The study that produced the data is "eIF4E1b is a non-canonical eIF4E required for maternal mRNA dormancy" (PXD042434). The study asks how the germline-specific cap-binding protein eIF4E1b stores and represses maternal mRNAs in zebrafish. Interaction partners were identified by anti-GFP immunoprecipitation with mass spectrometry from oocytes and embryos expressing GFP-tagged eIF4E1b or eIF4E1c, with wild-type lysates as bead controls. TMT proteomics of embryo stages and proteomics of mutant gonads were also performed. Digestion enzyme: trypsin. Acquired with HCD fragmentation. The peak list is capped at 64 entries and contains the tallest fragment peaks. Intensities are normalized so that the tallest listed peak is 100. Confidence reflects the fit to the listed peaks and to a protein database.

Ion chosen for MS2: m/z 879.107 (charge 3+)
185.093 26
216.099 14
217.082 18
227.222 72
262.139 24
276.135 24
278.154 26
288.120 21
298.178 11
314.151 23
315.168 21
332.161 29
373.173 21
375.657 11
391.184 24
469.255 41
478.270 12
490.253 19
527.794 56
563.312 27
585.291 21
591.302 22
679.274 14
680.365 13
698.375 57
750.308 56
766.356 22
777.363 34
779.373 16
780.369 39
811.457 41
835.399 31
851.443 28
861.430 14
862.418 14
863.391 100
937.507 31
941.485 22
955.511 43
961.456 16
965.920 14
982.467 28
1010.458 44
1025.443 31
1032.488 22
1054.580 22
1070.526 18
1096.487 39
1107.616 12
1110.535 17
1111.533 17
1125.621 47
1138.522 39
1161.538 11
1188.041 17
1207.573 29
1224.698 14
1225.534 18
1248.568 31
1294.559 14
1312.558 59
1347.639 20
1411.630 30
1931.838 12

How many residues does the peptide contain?
Residues: 26.

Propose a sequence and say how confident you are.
{"SPISEALISGVAVVSEAM(+15.99)TGETVEDK": "99%"}

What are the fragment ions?
262.14 -> y(2) +DK, 391.18 -> y(3) +E, 490.25 -> y(4) +V, 591.30 -> y(5) +T, 777.36 -> y(7) +GE, 1025.44 -> y(9) +M(+15.99)T, 1096.49 -> y(10) +A, 1225.53 -> y(11) +E, 1312.56 -> y(12) +S, 1411.63 -> y(13) +V, 185.09 -> b(2) +SP, 298.18 -> b(3) +I, 585.29 -> b(6) +SEA, 698.38 -> b(7) +L, 811.46 -> b(8) +I, 955.51 -> b(10) +SG, 1054.58 -> b(11) +V, 1125.62 -> b(12) +A, 1224.70 -> b(13) +V, 373.17 -> y(3)-H2O, 961.46 -> y(9)-CH4SO, 1032.49 -> y(10)-CH4SO, 1161.54 -> y(11)-CH4SO, 1248.57 -> y(12)-CH4SO, 1294.56 -> y(12)-H2O, 1347.64 -> y(13)-CH4SO, 680.37 -> b(7)-H2O, 937.51 -> b(10)-H2O, 1107.62 -> b(12)-H2O, 288.12 -> int SEA, 315.17 -> int SGVA

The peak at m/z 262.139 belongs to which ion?
Identity of m/z 262.139: y(2) - the last 2 residues (DK), charge 1+.

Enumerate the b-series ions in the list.
b2, b3, b6, b7, b8, b10, b11, b12 and b13.